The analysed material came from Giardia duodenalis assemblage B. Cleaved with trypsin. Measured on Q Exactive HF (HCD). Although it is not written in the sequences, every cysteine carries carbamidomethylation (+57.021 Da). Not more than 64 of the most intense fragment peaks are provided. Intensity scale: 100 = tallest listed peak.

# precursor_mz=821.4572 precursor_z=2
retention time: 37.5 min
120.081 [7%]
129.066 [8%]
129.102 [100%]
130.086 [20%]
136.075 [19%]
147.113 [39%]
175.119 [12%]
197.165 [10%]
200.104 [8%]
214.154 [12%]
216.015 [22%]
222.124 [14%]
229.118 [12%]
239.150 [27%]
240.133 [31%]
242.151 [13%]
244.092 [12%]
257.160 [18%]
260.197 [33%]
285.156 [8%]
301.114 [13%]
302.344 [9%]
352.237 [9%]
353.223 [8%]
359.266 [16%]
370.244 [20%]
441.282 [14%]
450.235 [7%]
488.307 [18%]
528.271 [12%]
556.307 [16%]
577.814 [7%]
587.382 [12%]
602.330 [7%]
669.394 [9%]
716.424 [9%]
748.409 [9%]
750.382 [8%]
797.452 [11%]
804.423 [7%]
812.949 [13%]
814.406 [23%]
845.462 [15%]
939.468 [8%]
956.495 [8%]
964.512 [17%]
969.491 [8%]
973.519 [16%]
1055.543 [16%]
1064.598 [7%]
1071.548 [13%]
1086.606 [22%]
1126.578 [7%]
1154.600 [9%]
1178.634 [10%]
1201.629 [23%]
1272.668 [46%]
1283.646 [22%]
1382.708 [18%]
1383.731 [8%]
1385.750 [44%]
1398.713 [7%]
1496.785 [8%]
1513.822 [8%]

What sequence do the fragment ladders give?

For precursor m/z 821.4572 and charge 2+: neutral mass 1640.900 Da.

Take water plus a proton (19.018) as the start and read the y series from the C-terminus:
y1 147.113: +128.095 = K
y2 260.197: +113.084 = L/I
y3 359.266: +99.069 = V
y4 488.307: +129.041 = E
y5 587.382: +99.075 = V
y6 716.424: +129.042 = E
y7 845.462: +129.038 = E
y8 973.519: +128.057 = Q
y9 1086.606: +113.087 = L/I
y10 1201.629: +115.023 = D
y11 1272.668: +71.039 = A
y12 1385.750: +113.082 = L/I
y13 1513.822: +128.072 = Q
Going from the last y ion to the whole peptide (MH+): 128.09 = K

b series read N-terminus first; origin at a proton (1.007):
b2 257.160: +256.153 = a gap (could be K + Q, in either order)
b3 370.244: +113.084 = L/I
b4 441.282: +71.038 = A
b5 556.307: +115.025 = D
b6 669.394: +113.087 = L/I
b7 797.452: +128.058 = Q
b9 1055.543: +258.091 = maybe E + E
b10 1154.600: +99.057 = V
b11 1283.646: +129.046 = E
b12 1382.708: +99.062 = V
Last b ion to MH+ minus water: 241.19 = a gap (could be K + L/I, in either order)

The assignment is KQIADLQEEVEVLK, and calculation gives its mass as 1640.899 Da. These steps cannot tell L from I.

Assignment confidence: high
Assigned peaks:
147.113: y1
260.197: y2
359.266: y3
488.307: y4
587.382: y5
716.424: y6
845.462: y7
973.519: y8
1086.606: y9
1201.629: y10
1272.668: y11
1385.750: y12
1513.822: y13
257.160: b2
370.244: b3
441.282: b4
556.307: b5
669.394: b6
797.452: b7
1055.543: b9
528.271: b9++
1154.600: b10
1283.646: b11
1382.708: b12
748.409: b13++
129.102: y1-H2O
130.086: y1-NH3
956.495: y8-NH3
1496.785: y13-NH3
239.150: b2-H2O
240.133: b2-NH3
352.237: b3-H2O
353.223: b3-NH3
812.949: parent-NH3++
214.154: QI-CO internal
229.118: DL internal
242.151: QI internal